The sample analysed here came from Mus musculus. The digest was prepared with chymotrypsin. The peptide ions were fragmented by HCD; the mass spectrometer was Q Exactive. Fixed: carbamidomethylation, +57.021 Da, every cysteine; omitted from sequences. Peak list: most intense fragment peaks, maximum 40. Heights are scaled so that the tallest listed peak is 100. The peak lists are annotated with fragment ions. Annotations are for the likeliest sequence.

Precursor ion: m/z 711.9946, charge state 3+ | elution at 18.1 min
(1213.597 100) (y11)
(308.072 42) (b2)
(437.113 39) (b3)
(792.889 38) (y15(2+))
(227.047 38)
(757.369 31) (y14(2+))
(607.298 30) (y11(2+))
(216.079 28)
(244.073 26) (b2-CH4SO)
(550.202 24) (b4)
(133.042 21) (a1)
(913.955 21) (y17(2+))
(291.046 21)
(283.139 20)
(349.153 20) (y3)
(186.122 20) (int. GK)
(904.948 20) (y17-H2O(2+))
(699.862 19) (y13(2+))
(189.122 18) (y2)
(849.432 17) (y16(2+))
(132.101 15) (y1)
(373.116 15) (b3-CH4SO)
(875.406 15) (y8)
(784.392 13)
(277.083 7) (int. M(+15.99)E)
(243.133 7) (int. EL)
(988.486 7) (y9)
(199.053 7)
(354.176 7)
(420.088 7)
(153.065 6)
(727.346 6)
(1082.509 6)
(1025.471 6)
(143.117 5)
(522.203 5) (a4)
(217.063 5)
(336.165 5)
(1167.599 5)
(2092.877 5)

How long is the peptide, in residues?
19 residues.

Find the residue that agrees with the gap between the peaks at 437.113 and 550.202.
The gap amounts to 113.089; the matching residue is leucine or isoleucine (L/I) at residue mass 113.084.

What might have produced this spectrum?
CM(+15.99)ELAN(+0.98)GKPQIRSGPECGL
Reliability: very strong

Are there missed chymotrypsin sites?
Yes, 1: after L4.

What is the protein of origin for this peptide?
ADAMTS-like protein 2 (Adamtsl2, Q7TSK7), residues 827 to 845.

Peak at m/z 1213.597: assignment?
m/z: 1213.597 | Ion: y11 | Description: the last 11 residues (PQIRSGPECGL), charge 1+

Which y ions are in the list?
y1, y2, y3, y8, y9, y11, y13, y14, y15, y16 and y17.